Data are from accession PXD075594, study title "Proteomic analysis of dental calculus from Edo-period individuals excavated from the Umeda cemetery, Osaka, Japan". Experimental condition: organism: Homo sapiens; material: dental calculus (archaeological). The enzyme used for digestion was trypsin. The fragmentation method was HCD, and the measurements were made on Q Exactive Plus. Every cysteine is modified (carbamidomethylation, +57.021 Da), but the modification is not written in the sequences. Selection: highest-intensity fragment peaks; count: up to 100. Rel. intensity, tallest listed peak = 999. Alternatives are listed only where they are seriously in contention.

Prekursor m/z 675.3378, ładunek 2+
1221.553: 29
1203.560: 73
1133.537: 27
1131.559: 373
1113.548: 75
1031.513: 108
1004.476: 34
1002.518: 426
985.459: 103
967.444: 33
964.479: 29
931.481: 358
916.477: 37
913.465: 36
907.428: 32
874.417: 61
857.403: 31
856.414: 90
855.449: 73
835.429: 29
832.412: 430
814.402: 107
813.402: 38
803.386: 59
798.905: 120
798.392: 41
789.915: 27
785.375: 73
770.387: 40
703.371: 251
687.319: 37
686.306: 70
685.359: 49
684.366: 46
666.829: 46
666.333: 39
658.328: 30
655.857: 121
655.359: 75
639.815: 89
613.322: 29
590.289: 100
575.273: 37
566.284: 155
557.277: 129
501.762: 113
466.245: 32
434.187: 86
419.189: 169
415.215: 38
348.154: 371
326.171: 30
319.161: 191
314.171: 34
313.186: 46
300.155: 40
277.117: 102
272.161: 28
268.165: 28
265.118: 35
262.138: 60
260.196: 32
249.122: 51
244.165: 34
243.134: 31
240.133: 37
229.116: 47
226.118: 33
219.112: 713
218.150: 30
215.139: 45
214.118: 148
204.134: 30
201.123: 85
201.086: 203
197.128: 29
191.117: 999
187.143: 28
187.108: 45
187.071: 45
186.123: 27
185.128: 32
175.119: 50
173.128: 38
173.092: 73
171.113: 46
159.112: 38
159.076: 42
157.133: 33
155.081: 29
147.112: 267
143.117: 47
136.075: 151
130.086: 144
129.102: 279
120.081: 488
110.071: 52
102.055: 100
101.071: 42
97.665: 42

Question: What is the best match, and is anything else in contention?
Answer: AFEAVELRDGDK
Estimated confidence: 0.99

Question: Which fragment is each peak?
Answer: 191.117: a2 | 219.112: b2 | 120.081: immonium F | 832.412: y7 | 1002.518: y9 | 1131.559: y10 | 348.154: b3 | 931.481: y8 | 129.102: y1-H2O | 147.112: y1 | 703.371: y6 | 201.086: int EA | 319.161: y3 | 419.189: b4 | 566.284: y10^2+ | 130.086: y1-NH3 | 557.277: y10-H2O^2+ | 501.762: y9^2+ | 1031.513: b9 | 814.402: y7-H2O | 277.117: int FE | 102.055: immonium E | 590.289: y5 | 639.815: y11^2+ | 434.187: y4 | 201.123: int VE-CO | 1113.548: y10-H2O | 173.092: int EA-CO | 1203.560: b11 | 262.138: y2 | 249.122: int FE-CO | 685.359: y6-H2O | 229.116: int VE | 143.117: int AV-CO | 171.113: int AV | 666.829: parent-NH3^2+ | 215.139: int EL-CO | 300.155: int EAV | 666.333: parent-H2O^2+ | 916.477: b8 | 913.465: y8-H2O | 466.245: y8^2+ | 243.134: int EL

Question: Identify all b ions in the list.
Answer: b2, b3, b4, b8, b9 and b11.

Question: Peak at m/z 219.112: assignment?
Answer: The peak at m/z 219.112 is b2: the first 2 residues (AF), charge 1+.